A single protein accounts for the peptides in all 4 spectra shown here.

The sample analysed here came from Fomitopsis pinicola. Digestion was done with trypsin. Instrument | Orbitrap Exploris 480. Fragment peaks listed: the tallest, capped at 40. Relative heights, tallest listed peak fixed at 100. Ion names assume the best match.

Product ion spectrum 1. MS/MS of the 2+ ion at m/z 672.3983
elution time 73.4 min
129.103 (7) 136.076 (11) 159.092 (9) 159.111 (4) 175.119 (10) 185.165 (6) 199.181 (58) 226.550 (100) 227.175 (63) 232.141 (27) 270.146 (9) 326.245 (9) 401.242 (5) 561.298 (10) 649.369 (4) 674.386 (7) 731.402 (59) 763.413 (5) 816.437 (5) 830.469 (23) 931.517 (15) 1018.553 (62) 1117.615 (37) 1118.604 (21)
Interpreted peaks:
m/z 175.119: y1 +R
m/z 232.141: y2 +G
m/z 561.298: y5 +ITD
m/z 674.386: y6 +L
m/z 731.402: y7 +G
m/z 830.469: y8 +V
m/z 931.517: y9 +T
m/z 1018.553: y10 +S
m/z 1117.615: y11 +V
m/z 227.175: b2 +LL
m/z 326.245: b3 +V
m/z 199.181: a2
m/z 401.242: int. LVST
Best candidate: LLVSTVGLITDGR
Estimated probability: 99%

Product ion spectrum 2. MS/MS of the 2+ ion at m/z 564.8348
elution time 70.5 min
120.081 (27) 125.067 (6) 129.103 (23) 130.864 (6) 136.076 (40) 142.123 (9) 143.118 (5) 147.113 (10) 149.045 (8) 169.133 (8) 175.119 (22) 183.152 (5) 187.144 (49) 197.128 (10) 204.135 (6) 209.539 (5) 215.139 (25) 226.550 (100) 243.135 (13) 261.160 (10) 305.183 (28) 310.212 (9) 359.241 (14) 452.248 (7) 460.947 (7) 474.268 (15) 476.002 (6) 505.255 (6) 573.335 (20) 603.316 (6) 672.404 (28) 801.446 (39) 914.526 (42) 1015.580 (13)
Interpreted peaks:
m/z 175.119: y1 +R
m/z 359.241: y3 +AI
m/z 474.268: y4 +D
m/z 573.335: y5 +V
m/z 672.404: y6 +V
m/z 801.446: y7 +E
m/z 914.526: y8 +L
m/z 1015.580: y9 +T
m/z 215.139: b2 +LT
m/z 197.128: b2-H2O
m/z 310.212: b3-H2O
m/z 187.144: a2
m/z 243.135: int. LE
Best candidate: LTLEVVDAIR
Estimated probability: 99%

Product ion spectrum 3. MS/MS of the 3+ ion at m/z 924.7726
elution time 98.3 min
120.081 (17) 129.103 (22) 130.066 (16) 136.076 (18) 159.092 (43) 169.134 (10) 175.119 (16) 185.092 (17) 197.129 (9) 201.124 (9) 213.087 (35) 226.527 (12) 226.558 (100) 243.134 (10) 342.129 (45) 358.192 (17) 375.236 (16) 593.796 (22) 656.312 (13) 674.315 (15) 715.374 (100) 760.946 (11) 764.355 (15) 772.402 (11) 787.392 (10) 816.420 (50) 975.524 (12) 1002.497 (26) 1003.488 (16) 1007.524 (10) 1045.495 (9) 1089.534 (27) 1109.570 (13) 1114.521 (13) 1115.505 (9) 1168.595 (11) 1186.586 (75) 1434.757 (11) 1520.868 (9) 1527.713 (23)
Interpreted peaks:
m/z 175.119: y1 +R
m/z 375.236: y3 +TV
m/z 715.374: y6 +PQD
m/z 358.192: y6^2
m/z 816.420: y7 +T
m/z 1002.497: y8 +W
m/z 1089.534: y9 +S
m/z 1186.586: y10 +P
m/z 593.796: y10^2
m/z 1527.713: y13 +PDE
m/z 764.355: y13^2
m/z 201.124: b2 +IS
m/z 674.315: b6
m/z 787.392: b7 +L
m/z 1045.495: b9 +EE
m/z 656.312: b6-H2O
m/z 1114.521: b10-H2O
m/z 185.092: int. PS
m/z 213.087: int. PD
m/z 243.134: int. LE
m/z 342.129: int. PDE
m/z 159.092: imm(W)
Best candidate: ISATDWLEESLPDEPSWTPQDTVR
Estimated probability: 99%

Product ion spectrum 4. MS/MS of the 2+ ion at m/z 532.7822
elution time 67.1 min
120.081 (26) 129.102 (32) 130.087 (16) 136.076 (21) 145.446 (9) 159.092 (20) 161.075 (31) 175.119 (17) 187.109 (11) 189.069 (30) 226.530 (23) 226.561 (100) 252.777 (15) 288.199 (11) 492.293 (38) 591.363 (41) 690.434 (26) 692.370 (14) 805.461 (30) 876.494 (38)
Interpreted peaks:
m/z 175.119: y1 +R
m/z 492.293: y4 +FIG
m/z 591.363: y5 +V
m/z 690.434: y6 +V
m/z 805.461: y7 +D
m/z 876.494: y8 +A
m/z 189.069: b2 +GM
m/z 161.075: a2
m/z 120.081: imm(F)
Best candidate: GMADVVFIGR
Estimated probability: 99%

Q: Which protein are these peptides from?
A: NADH:flavin oxidoreductase/NADH oxidase N-terminal domain-containing protein (FOMPIDRAFT_43421, S8EJL0, Fomitopsis schrenkii).

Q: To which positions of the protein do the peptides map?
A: LTLEVVDAIR (242-251), ISATDWLEESLPDEPSWTPQDTVR (264-287), LLVSTVGLITDGR (335-347), GMADVVFIGR (356-365).

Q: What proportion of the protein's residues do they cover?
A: 57 of the 414 residues, or 14%.